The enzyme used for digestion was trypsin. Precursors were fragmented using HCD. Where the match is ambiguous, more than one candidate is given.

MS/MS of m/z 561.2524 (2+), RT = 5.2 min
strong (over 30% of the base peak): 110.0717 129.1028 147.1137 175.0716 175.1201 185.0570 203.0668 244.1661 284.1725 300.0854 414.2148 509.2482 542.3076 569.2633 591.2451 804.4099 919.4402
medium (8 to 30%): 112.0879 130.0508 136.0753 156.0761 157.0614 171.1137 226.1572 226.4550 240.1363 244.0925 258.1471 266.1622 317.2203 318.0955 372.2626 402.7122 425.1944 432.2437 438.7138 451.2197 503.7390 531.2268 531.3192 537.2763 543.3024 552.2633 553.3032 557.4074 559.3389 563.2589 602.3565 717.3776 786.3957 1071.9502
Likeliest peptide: DSDSDTEKPK
Certainty: very high
Also possible: none
Mods: none | Molecular formula: C44H72N12O22 | Calculated mass: 1120.4884 Da | Precursor error: +1.6 ppm | Intensity explained: 46% | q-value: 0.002 | Neutral mass: 1120.490 Da | Order taken from the database: T6-E7
Fragment annotation: 129.10 [y1-H2O], 175.07 [a2], 203.07 [b2], 244.17 [y2], 804.41 [y7], 147.11 [y1], 919.44 [y8], 185.06 [b2-H2O], 300.09 [b3-H2O], 717.38 [y6], 602.36 [y5], 786.40 [y7-H2O], 372.26 [y3], 402.71 [y7++], 318.10 [b3], 503.74 [y9++], 451.22 [y8-H2O++], 226.16 [y2-H2O]